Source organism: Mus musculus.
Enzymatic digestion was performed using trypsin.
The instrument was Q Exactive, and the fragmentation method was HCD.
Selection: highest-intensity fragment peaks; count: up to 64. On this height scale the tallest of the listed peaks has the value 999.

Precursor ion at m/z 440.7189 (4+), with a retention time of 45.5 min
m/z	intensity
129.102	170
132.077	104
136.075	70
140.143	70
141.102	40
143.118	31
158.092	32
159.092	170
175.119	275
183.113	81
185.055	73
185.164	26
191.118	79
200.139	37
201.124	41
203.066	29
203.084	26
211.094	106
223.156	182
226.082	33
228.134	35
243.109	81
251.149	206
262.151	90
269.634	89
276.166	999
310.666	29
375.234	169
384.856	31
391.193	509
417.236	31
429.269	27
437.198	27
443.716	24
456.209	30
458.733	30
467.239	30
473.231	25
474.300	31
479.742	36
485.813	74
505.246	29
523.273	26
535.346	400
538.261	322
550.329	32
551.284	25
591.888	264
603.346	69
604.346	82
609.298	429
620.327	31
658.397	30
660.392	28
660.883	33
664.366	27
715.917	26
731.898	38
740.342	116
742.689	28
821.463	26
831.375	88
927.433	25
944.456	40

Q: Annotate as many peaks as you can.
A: y1-NH3 158.092, y1 175.119, int. MA 203.084, int. LH-CO 223.156, b2-NH3 226.082, b2 243.109, int. LH 251.149, y4(2+) 269.634, y2 276.166, y3 391.193, y4 538.261, y5 609.298, y6 740.342

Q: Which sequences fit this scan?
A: NQLHGDK[GG]LMAFDTR (confidence 0.99)

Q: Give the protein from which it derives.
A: Guanine nucleotide-binding protein subunit alpha-13 (Gna13, P27601), residues 115 to 128.